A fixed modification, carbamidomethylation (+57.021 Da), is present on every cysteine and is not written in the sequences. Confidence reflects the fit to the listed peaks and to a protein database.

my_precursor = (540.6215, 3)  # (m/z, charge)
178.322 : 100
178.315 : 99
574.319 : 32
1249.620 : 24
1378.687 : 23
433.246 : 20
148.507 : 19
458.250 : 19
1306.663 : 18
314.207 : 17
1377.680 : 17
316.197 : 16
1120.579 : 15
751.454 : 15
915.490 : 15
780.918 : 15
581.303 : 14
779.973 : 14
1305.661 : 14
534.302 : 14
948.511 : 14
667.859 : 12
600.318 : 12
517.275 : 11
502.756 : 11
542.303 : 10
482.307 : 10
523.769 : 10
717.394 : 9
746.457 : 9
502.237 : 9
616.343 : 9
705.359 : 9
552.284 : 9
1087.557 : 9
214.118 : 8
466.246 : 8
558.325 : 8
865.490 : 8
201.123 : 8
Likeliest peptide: AGGIAFVLDAMGEQLK (confidence 0.99)
Chemical formula: C72H118N18O22S | Monoisotopic mass: 1618.8389 Da | Bond coverage: 9 of 15 | Measured neutral mass: 1618.843 Da | Order taken from the database: A1-I4, A5-F6, D9-A10, L15-K16
Fragment matches:
178.322 : 100 none
178.315 : 99 none
574.319 : 32 y5
1249.620 : 24 c13
1378.687 : 23 c14 M+1
433.246 : 20 none
148.507 : 19 none
458.250 : 19 none
1306.663 : 18 z12+1
314.207 : 17 none
1377.680 : 17 c14
316.197 : 16 c4
1120.579 : 15 c12
751.454 : 15 none
915.490 : 15 b10
780.918 : 15 none
581.303 : 14 none
779.973 : 14 none
1305.661 : 14 z12
534.302 : 14 c6
948.511 : 14 none
667.859 : 12 none
600.318 : 12 none
517.275 : 11 b6
502.756 : 11 y9^2+
542.303 : 10 none
482.307 : 10 none
523.769 : 10 none
717.394 : 9 none
746.457 : 9 c8
502.237 : 9 none
616.343 : 9 b7
705.359 : 9 y6
552.284 : 9 none
1087.557 : 9 z10
214.118 : 8 none
466.246 : 8 none
558.325 : 8 none
865.490 : 8 none
201.123 : 8 none

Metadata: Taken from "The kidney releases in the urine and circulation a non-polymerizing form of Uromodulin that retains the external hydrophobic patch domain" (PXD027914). Experimental condition: organism: Homo sapiens; method: Orbitrap Fusion Lumos, trypsin digest, EThcD. Peptides were produced with trypsin as the protease. For these spectra the fragmentation method was EThcD.